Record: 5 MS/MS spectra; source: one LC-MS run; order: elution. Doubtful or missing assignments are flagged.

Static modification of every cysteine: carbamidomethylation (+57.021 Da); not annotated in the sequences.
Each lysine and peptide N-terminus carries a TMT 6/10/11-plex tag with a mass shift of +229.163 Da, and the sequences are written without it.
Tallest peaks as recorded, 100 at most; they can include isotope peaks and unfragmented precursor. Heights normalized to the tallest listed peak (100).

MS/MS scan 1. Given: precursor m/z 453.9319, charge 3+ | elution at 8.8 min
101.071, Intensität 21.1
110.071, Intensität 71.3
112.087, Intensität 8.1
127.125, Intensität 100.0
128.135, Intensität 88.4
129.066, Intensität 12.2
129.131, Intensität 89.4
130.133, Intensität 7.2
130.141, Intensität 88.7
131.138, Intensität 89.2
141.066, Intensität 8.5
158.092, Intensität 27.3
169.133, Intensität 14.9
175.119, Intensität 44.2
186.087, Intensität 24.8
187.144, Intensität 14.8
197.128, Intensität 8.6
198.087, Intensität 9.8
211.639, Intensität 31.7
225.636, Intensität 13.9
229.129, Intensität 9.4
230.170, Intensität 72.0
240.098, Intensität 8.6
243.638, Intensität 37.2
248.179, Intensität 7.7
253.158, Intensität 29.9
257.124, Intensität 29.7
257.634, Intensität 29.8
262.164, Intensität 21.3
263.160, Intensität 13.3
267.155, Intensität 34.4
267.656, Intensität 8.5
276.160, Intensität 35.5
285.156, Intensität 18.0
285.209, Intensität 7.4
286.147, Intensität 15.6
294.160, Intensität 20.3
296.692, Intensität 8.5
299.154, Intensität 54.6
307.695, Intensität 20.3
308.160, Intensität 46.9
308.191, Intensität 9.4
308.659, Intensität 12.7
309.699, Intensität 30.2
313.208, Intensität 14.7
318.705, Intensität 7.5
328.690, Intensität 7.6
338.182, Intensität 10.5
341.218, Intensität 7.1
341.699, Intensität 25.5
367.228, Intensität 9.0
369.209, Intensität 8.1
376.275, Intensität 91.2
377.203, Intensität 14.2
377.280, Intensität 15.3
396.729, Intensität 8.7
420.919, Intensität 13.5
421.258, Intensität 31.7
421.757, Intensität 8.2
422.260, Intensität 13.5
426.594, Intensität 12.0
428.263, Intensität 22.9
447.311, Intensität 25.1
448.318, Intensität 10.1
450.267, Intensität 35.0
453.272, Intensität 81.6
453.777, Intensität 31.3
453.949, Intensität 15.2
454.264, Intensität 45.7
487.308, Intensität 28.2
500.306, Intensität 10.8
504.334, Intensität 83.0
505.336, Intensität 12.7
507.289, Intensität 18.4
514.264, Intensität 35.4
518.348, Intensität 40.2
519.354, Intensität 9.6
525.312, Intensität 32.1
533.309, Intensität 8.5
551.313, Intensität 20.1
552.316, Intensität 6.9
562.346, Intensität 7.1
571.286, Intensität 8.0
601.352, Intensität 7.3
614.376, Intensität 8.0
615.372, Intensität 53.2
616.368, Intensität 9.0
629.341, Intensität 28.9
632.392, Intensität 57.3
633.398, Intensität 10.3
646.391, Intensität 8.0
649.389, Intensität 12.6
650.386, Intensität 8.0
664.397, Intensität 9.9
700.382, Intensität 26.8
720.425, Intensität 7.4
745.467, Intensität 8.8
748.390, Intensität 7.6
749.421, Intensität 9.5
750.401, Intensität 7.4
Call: M(+15.99)HTLQQK
Estimated confidence: 0.80
Other possibilities: none in contention
Ion assignments: 376.275 is y1, 504.334 is y2, 632.392 is y3, 377.203 is b1, 514.264 is b2, 257.634 is b2++, 308.160 is b3++, 487.308 is y2-NH3, 615.372 is y3-NH3, 450.267 is b2-CH4SO, 551.313 is b3-CH4SO, 299.154 is b3-H2O++, 664.397 is b4-CH4SO, 101.071 is imm Q, 110.071 is imm H, 230.170 is tag ion, 127.125 is reporter ion, 128.135 is reporter ion, 129.131 is reporter ion, 130.133 is reporter ion, 130.141 is reporter ion, 131.138 is reporter ion, 308.659 is b3++ 13C, 377.280 is y1 13C, 505.336 is y2 13C, 552.316 is b3-CH4SO 13C, 633.398 is y3 13C
Probably co-isolated: QAAEAHPPVGR, charge 3, m/z 454.59; its peaks: 175.119 is y1, 428.263 is y4, 500.306 is b3, 525.312 is y5, 629.341 is b4, 700.382 is b5

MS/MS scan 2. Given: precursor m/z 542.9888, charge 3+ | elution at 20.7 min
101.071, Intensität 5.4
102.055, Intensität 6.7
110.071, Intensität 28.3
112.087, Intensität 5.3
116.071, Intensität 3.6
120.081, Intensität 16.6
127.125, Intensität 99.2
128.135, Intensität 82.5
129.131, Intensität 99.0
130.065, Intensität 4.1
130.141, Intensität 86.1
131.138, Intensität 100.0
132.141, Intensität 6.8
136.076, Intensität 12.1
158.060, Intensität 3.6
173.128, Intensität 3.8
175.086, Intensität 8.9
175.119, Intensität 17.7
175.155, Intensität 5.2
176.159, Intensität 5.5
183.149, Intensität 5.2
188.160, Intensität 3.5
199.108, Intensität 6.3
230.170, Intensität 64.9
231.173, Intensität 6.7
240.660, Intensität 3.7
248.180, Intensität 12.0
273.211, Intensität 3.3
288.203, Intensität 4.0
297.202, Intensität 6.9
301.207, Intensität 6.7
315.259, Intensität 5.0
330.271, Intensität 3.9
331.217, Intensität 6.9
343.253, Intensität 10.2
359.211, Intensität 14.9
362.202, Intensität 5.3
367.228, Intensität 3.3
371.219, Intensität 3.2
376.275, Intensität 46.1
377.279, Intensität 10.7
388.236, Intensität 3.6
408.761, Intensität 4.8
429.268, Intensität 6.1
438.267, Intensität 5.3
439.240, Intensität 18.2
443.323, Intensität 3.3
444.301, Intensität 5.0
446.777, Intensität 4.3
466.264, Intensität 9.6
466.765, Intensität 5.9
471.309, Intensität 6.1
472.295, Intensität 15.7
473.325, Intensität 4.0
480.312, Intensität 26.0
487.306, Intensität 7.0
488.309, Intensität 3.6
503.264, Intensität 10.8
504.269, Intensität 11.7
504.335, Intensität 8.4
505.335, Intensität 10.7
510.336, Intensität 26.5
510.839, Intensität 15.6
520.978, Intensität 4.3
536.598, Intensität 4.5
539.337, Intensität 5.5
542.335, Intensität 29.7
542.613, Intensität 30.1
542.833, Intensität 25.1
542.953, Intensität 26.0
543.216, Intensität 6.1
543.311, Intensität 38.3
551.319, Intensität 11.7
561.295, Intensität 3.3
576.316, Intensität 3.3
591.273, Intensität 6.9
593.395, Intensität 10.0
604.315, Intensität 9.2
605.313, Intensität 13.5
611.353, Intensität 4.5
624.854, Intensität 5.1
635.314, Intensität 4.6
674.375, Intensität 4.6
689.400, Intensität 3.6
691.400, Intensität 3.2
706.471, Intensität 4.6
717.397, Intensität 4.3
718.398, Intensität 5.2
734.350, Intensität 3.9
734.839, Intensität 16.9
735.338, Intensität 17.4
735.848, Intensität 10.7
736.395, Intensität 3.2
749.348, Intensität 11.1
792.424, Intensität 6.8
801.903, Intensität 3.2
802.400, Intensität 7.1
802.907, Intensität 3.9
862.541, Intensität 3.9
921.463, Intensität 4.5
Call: IHLLEGETEK
Estimated confidence: 0.70
Other possibilities: none in contention
Ion assignments: 376.275 is y1, 792.424 is y5, 921.463 is y6, 343.253 is b1, 480.312 is b2, 240.660 is b2++, 593.395 is b3, 297.202 is b3++, 706.471 is b4, 446.777 is b6++, 487.306 is y2-H2O, 717.397 is y4-H2O, 315.259 is a1, 102.055 is imm E, 110.071 is imm H, 230.170 is tag ion, 127.125 is reporter ion, 128.135 is reporter ion, 129.131 is reporter ion, 130.141 is reporter ion, 131.138 is reporter ion, 132.141 is reporter ion 13C, 231.173 is tag ion 13C, 377.279 is y1 13C, 488.309 is y2-H2O 13C

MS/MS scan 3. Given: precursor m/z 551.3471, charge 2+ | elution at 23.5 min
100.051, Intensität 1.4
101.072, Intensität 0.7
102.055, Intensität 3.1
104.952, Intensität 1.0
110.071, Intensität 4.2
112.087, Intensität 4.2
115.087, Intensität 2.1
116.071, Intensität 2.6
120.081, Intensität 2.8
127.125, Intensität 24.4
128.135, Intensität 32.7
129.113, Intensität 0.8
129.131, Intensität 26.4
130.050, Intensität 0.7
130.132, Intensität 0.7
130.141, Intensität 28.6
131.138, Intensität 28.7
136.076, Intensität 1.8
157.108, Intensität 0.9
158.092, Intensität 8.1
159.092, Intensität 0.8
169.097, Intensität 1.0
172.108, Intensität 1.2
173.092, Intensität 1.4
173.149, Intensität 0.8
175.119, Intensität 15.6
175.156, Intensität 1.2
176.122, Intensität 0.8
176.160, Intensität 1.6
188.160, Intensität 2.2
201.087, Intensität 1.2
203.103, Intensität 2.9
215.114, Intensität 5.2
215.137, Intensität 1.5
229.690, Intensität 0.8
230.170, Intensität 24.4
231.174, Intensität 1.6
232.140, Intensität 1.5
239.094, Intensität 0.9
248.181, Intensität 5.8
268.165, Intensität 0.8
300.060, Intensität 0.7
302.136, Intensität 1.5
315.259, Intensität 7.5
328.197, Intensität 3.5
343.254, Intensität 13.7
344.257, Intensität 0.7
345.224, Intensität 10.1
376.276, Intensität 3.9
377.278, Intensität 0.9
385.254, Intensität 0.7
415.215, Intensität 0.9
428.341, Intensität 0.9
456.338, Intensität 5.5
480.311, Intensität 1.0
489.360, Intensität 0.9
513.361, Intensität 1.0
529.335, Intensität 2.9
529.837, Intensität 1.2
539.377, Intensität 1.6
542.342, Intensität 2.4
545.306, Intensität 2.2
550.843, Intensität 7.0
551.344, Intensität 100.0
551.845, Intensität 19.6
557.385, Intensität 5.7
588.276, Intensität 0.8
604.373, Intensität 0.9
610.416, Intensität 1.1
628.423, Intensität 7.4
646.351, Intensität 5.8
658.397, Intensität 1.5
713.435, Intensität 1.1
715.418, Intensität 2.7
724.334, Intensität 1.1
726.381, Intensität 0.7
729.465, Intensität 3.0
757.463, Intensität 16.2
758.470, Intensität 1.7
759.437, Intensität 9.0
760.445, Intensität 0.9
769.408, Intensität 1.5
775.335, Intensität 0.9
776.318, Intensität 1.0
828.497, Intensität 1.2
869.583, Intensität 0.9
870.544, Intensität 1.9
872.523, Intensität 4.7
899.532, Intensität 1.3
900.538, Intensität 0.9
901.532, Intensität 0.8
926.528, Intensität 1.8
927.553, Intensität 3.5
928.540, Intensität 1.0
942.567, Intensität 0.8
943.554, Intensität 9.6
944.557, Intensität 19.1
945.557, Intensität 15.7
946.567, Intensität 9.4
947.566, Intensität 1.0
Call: LITAELGR
Estimated confidence: 0.90
Other possibilities: none in contention
Modifications: only the fixed ones; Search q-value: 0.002; Protein's organism: Gallus gallus; Order taken from the database: none
Ion assignments: 175.119 is y1, 232.140 is y2, 345.224 is y3, 545.306 is y5, 646.351 is y6, 759.437 is y7, 343.254 is b1, 456.338 is b2, 557.385 is b3, 628.423 is b4, 757.463 is b5, 870.544 is b6, 157.108 is y1-H2O, 158.092 is y1-NH3, 215.114 is y2-NH3, 328.197 is y3-NH3, 539.377 is b3-H2O, 610.416 is b4-H2O, 315.259 is a1, 428.341 is a2, 542.342 is prec-H2O++, 551.344 is prec++, 173.092 is TA internal, 201.087 is AE internal, 215.137 is IT internal, 302.136 is TAE internal, 415.215 is ITAE internal, 102.055 is imm E, 112.087 is imm R-NH3, 129.113 is imm R, 230.170 is tag ion, 127.125 is reporter ion, 128.135 is reporter ion, 129.131 is reporter ion, 130.132 is reporter ion, 130.141 is reporter ion, 131.138 is reporter ion, 176.122 is y1 13C, 231.174 is tag ion 13C, 344.257 is b1 13C, 551.845 is prec++ 13C, 758.470 is b5 13C, 760.445 is y7 13C

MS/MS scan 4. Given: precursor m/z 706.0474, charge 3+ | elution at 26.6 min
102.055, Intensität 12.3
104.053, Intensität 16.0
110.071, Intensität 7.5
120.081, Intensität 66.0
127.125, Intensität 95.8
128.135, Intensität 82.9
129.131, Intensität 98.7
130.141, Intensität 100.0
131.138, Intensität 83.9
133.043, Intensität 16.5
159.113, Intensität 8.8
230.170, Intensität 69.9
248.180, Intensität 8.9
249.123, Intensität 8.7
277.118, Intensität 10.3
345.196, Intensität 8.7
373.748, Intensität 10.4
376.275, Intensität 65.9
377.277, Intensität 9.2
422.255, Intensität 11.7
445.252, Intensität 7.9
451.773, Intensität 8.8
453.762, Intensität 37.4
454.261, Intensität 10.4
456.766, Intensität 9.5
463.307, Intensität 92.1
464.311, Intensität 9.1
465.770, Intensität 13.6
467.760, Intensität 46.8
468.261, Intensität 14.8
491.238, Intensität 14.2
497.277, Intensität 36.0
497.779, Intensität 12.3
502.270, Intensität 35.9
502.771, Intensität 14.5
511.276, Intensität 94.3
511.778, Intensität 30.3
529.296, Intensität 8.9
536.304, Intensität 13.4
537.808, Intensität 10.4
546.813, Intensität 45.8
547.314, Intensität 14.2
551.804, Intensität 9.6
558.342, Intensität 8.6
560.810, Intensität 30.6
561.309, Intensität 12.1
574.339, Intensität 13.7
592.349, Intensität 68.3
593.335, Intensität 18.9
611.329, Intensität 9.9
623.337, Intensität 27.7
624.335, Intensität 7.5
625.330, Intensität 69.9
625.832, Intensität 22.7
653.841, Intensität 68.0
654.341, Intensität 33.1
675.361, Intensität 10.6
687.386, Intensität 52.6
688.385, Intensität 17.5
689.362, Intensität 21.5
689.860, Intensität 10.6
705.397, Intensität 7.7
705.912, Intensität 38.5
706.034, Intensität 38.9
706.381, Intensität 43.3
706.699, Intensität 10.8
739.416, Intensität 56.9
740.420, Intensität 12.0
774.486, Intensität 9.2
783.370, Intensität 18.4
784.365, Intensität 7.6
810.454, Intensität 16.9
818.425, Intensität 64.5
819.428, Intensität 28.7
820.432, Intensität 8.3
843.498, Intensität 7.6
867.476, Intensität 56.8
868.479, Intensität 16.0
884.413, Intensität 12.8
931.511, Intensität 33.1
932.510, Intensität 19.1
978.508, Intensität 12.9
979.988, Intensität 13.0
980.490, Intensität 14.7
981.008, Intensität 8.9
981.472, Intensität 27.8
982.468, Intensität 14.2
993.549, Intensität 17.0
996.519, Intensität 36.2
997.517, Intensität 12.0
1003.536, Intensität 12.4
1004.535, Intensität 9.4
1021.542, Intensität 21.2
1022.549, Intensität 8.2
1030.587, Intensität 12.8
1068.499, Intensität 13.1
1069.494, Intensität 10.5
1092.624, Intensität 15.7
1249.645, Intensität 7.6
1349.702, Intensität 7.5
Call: not identified

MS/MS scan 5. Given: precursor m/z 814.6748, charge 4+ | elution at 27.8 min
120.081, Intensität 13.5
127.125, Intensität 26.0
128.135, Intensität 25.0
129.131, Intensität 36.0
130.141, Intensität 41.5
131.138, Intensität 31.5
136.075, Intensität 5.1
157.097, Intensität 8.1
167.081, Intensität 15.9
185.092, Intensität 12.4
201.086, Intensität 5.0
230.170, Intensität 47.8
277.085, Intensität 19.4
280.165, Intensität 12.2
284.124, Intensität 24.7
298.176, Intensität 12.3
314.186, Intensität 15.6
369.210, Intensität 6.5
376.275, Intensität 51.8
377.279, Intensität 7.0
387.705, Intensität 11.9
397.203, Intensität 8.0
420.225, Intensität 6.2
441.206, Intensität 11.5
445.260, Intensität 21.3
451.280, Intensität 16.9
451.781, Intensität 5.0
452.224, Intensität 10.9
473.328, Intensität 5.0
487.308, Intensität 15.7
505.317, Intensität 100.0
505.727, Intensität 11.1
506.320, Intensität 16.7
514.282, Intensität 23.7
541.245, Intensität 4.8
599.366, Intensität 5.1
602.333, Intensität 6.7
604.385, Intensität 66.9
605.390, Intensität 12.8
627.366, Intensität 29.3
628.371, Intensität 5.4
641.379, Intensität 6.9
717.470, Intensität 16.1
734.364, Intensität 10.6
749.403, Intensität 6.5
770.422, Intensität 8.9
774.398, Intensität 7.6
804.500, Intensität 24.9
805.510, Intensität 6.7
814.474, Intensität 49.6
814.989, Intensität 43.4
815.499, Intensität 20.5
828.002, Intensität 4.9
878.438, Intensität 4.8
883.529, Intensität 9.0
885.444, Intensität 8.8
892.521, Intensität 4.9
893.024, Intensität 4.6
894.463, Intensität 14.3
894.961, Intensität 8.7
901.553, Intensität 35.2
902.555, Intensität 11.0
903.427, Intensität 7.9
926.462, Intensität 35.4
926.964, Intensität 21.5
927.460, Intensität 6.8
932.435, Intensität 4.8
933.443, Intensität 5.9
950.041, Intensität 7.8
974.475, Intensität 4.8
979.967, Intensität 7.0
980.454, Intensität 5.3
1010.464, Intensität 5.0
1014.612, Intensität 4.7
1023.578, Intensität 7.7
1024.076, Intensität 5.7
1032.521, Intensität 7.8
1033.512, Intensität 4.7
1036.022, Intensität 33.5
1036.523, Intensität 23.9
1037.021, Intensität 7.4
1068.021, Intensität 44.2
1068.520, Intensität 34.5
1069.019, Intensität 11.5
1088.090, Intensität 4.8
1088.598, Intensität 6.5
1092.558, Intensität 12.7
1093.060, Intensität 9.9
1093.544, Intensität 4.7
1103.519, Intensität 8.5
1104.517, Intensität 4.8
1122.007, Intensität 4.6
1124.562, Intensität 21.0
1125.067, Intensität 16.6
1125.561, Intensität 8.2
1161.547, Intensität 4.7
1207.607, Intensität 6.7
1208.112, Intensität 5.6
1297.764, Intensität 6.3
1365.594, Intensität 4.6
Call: unknown

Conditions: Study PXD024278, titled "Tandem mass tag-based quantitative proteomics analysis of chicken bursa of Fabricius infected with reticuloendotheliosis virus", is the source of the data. Derived from Gallus gallus. Conditions of this sample: strain: specific-pathogen-free chicken; material: bursa of Fabricius; fraction: 8. The digestion used trypsin. Instrument: Q Exactive Plus, HCD.